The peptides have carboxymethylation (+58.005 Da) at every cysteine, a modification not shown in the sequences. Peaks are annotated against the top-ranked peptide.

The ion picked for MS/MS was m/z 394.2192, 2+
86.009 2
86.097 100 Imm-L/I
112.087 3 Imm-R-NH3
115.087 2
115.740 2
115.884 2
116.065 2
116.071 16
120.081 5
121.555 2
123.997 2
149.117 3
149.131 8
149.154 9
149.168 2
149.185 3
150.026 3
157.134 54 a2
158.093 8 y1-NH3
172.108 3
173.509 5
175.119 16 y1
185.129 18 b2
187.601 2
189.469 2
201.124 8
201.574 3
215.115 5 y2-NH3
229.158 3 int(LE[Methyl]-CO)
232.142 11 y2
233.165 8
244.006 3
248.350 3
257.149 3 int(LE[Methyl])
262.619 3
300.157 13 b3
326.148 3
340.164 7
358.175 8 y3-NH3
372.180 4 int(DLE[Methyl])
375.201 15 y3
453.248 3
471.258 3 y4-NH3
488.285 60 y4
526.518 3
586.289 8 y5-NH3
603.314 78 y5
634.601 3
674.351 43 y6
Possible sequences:
1. LADLE[Methyl]GR - 0.90
Modifications: methylation on E5
Formula: C33H58N10O12
Calculated monoisotopic mass: 786.4236 Da
Precursor mass error: +0.4 ppm
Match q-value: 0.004
Precursor neutral mass: 786.424 Da

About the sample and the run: Source organism: Mytilus edulis. Peptides were produced with trypsin as the protease. Data were collected on Orbitrap Fusion.